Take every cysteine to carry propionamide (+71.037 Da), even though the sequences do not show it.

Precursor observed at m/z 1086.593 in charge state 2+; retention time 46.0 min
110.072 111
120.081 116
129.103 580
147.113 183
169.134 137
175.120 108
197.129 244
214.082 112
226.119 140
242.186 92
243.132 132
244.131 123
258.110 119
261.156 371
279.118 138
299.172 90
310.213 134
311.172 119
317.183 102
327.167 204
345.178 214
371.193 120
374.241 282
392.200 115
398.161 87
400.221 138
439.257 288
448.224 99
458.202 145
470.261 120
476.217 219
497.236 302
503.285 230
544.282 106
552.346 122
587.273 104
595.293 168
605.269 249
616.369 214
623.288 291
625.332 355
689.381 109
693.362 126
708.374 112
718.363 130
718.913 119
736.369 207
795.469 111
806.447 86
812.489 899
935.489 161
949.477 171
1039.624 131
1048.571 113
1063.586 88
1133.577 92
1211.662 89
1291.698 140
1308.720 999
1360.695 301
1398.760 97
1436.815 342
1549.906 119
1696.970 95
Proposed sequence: GSSLMFIKPGDQVPVLELNK [99%]
Modifications: none | Theoretical neutral mass: 2171.1660 Da | Share of listed intensity explained: 74% | Cleavages seen: 13 of 19 | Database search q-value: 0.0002 | Observed mass: 2171.171 Da | Order not shown by the fragments: G1-L4, G10-D11, Q12-V13, P14-V15
Interpreted peaks: 120.081 (immonium F), 129.103 (y1-18), 147.113 (y1), 169.134 (internal VP-28), 197.129 (internal VP), 214.082 (b3-18), 242.186 (internal IK), 244.131 (y2-17), 261.156 (y2), 279.118 (internal MF), 310.213 (internal PVL), 317.183 (a4), 327.167 (b4-18), 345.178 (b4), 374.241 (y3), 392.200 (internal LMF), 439.257 (internal PVLE), 448.224 (a5), 470.261 (internal LELN), 476.217 (b5), 497.236 (internal PGDQV), 503.285 (y4), 595.293 (a6), 616.369 (y5), 623.288 (b6), 708.374 (a7), 718.363 (b7-18), 718.913 (y13^2), 736.369 (b7), 795.469 (y7-17), 812.489 (y7), 1039.624 (y9), 1133.577 (b11), 1211.662 (y11), 1291.698 (y12-17), 1308.720 (y12), 1360.695 (b13), 1436.815 (y13), 1549.906 (y14), 1696.970 (y15)

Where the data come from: Digestion enzyme: trypsin. Instrument | Q Exactive.